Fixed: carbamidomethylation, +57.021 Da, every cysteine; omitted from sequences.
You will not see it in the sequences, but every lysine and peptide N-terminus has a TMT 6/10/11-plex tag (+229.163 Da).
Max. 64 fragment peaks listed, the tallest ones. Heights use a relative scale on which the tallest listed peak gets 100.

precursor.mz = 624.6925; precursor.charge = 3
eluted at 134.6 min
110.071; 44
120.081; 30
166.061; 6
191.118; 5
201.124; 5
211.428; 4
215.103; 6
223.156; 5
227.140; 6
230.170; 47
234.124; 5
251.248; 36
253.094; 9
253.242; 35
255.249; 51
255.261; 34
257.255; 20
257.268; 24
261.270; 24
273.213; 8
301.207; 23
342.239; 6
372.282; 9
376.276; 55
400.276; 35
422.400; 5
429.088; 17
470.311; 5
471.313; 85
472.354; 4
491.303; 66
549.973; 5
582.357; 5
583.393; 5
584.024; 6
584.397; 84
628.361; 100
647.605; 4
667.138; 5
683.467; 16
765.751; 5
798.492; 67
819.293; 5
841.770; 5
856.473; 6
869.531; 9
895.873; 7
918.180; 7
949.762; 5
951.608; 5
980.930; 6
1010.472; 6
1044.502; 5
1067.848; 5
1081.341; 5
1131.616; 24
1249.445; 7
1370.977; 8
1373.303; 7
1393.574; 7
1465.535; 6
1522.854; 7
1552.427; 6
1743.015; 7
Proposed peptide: AVALVDAFDIHDK
Assignment confidence: near certain, 99%
PTMs: only the fixed ones
Calculated monoisotopic mass: 1871.0558 Da
Error: -0.1 ppm
Intensity explained: 62%
Backbone bonds with an ion: 12 of 12
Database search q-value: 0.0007
Marked peaks:
* 628.361 = y3
* 471.313 = b3
* 584.397 = b4
* 798.492 = b6
* 491.303 = y2
* 376.276 = y1
* 230.170 = cleaved tag
* 110.071 = H immonium
* 400.276 = b2
* 120.081 = F immonium
* 1131.616 = b9
* 301.207 = b1
* 683.467 = b5
* 253.094 = int HD
* 372.282 = a2
* 869.531 = b7
* 273.213 = a1
* 856.473 = y5
* 215.103 = int VD

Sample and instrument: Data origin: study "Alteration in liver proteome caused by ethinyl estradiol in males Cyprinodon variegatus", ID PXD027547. Sample species: Cyprinodon variegatus. The study asks how the synthetic estrogen ethinyl estradiol changes the liver proteome of adult male sheepshead minnow. Fish were exposed to 100 ng/L ethinyl estradiol or a DMSO solvent control for 7 days. Five pools per treatment, each of three fish, were labelled in one TMT10-plex set and split into 8 fractions. The sample: run type: fraction series; material: liver; sex: male; TMT mix: 5 ethinyl estradiol 100 ng/L pools and 5 solvent control (DMSO) pools; time: 7 days exposure. The protein sample was treated with trypsin for digestion. Instrument: LTQ Orbitrap Elite.